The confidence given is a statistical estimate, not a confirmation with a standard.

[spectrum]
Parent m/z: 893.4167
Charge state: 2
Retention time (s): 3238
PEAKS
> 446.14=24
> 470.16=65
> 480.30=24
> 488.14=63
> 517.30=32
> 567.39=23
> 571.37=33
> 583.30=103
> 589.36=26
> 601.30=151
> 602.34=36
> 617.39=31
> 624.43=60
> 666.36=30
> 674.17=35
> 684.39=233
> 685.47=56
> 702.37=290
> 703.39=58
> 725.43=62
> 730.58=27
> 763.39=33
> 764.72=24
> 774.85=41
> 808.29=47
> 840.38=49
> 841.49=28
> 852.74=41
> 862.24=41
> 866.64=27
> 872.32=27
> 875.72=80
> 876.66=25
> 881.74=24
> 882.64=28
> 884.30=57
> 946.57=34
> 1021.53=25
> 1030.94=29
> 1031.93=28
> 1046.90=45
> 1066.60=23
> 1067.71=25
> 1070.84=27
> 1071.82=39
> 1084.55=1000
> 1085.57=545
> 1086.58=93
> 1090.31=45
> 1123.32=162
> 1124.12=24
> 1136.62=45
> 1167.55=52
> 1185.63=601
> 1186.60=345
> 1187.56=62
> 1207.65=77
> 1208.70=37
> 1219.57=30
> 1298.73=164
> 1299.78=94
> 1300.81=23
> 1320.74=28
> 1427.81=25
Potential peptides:
1) AADTEITPFDTGSFASR (confidence 0.99)
Precursor error: -1.6 ppm; Explained intensity: 73%; Backbone bonds with an ion: 9 of 16; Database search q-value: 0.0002; Neutral mass: 1784.819 Da; Order not fixed by the main ion series: A1-T4, P8-F9, F14-R17
Explained peaks: 470.16: b5-H2O, 480.30: y4, 488.14: b5, 567.39: y5, 583.30: b6-H2O, 601.30: b6, 602.34: b6 13C, 624.43: y6, 684.39: b7-H2O, 685.47: b7-H2O 13C, 702.37: b7, 703.39: b7 13C, 725.43: y7, 840.38: y8, 841.49: y8 13C, 946.57: b9, 1066.60: y10-H2O, 1084.55: y10, 1085.57: y10 13C, 1167.55: y11-H2O, 1185.63: y11, 1186.60: y11 13C, 1219.57: b12, 1298.73: y12, 1299.78: y12 13C, 1427.81: y13

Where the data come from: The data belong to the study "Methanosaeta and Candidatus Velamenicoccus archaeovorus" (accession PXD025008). Sample conditions: run type: fraction series; organism: Methanosaeta and Candidatus Velamenicoccus archaeovorus (enrichment culture); material: cells; medium: methanogenic medium with limonene as carbon source; extract: 10 000 S pellet (10kS cells); fraction: gel slice 02. Protein cleavage by trypsin. Spectra were recorded on LTQ Orbitrap Velos using CID fragmentation. Fragment masses are of low resolution, good to about 0.5 m/z.